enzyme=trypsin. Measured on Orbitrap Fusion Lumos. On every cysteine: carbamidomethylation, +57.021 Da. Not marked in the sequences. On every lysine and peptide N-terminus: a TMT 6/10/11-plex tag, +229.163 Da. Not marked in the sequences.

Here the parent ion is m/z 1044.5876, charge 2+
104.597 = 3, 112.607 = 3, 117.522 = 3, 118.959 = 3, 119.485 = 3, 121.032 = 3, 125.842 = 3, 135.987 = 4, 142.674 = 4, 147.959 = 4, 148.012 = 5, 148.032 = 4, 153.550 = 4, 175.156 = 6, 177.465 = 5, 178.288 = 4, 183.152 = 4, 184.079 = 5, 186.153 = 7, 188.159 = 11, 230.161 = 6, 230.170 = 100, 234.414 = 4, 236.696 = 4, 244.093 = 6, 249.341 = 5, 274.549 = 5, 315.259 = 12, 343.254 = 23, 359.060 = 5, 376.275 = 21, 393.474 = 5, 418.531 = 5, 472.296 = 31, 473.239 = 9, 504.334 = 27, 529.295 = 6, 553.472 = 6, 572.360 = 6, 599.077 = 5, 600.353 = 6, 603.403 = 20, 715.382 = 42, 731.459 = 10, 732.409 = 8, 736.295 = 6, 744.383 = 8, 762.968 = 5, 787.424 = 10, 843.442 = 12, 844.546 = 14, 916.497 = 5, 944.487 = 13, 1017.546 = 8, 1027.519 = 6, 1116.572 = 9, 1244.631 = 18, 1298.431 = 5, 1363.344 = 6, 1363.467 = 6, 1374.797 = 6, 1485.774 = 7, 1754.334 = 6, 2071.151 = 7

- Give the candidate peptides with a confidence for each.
  LEQDQTTAQLQVQK - 99%

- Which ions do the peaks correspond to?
  230.170 tag ion | 244.093 internal QD | 315.259 a1+ | 343.254 b1+ | 376.275 y1+ | 472.296 b2+ | 504.334 y2+ | 572.360 a3+ | 600.353 b3+ | 603.403 y3+ | 715.382 b4+ | 731.459 y4+ | 843.442 b5+ | 844.546 y5+ | 916.497 a6+ | 944.487 b6+ | 1027.519 b7-H2O+ | 1116.572 b8+ | 1244.631 b9+ | 1485.774 b11+

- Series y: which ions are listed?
  y1, y2, y3, y4 and y5.

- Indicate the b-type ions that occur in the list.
  b1, b2, b3, b4, b5, b6, b8, b9 and b11.

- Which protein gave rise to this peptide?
  Microtubule-actin cross-linking factor 1, isoforms 6/7 (Macf1, Q69ZZ9), residues 1624 to 1637.

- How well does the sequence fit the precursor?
  That is an error of -1.0 ppm, since the calculated m/z is 1044.5887.